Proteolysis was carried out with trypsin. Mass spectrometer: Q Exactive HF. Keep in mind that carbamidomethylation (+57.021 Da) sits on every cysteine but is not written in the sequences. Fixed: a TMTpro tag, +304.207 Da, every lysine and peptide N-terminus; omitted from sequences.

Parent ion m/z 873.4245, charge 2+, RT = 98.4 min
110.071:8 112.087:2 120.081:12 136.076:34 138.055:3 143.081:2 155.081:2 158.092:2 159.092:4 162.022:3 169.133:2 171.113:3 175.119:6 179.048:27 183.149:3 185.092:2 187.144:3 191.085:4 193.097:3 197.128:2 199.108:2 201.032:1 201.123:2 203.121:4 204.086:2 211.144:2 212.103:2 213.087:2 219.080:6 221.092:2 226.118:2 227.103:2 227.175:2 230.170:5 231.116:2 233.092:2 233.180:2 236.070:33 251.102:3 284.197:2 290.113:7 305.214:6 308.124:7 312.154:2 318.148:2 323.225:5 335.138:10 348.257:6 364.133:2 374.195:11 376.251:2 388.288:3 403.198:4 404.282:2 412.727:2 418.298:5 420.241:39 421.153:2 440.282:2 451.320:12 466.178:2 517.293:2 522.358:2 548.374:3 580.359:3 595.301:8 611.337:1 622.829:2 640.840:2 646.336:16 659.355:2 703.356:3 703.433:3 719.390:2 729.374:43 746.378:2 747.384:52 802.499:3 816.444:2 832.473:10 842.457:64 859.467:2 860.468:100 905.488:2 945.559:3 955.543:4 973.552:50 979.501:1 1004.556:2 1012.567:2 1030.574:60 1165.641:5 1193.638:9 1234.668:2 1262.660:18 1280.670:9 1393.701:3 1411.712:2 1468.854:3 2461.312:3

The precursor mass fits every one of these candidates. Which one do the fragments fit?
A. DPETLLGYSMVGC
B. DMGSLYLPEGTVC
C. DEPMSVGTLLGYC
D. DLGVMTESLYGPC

DPETLLGYSMVGC, choice A. Matched b and y ions per candidate: 14 for A, 2 for B, 3 for C and 2 for D.

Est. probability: 0.99
Matched peaks: 136.076 imm. Y, 171.113 LG internal, 179.048 y1, 191.085 SM-CO internal, 193.097 GY-CO internal, 199.108 PE-CO internal, 203.121 MV-CO internal, 219.080 SM internal, 221.092 GY internal, 227.103 PE internal, 227.175 LL internal, 231.116 MV internal, 233.092 YS-H2O internal, 236.070 y2, 251.102 YS internal, 284.197 LLG internal, 290.113 GYS-H2O internal, 305.214 intact tag, 308.124 GYS internal, 318.148 SMV internal, 335.138 y3, 420.241 b1, 466.178 y4, 517.293 b2, 611.337 PETLLG internal, 646.336 b3, 719.390 a4, 729.374 b4-H2O, 747.384 b4, 832.473 a5, 842.457 b5-H2O, 860.468 b5, 945.559 a6, 955.543 b6-H2O, 973.552 b6, 1012.567 b7-H2O, 1030.574 b7, 1165.641 a8, 1193.638 b8, 1262.660 b9-H2O, 1280.670 b9, 1393.701 b10-H2O, 1411.712 b10